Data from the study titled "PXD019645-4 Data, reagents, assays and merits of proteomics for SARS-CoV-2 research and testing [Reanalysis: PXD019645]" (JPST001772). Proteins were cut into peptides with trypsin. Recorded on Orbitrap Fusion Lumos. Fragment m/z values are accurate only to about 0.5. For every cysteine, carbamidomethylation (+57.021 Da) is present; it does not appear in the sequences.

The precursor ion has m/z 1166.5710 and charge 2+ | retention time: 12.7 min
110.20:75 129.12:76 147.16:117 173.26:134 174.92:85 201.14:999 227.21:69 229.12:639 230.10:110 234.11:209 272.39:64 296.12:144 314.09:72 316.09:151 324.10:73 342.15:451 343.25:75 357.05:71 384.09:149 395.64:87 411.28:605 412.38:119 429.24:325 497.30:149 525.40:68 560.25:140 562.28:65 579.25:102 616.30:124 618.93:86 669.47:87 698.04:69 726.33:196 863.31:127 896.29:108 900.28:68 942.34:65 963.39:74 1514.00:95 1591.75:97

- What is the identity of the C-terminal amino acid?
  K, lysine.

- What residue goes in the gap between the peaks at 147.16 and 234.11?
  The spacing of 86.95 matches serine (S), whose residue mass is 87.03.

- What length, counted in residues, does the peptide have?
  Its length is 20 residues.

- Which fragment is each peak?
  {"immonium H": 110.20, "y1-H2O": 129.12, "y1": 147.16, "a2": 201.14, "b2": 229.12, "y2": 234.11, "a3": 314.09, "b3-H2O": 324.10, "b3": 342.15, "b4-H2O": 411.28, "b4-H2O M+1": 412.38, "b4": 429.24, "y5-NH3": 562.28, "y5": 579.25, "y10^2": 616.30, "y6": 726.33, "y7": 863.31, "y15^2": 896.29}

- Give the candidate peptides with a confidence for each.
  DIISIAEDEDLRVHFEESSK
Posterior probability: 99%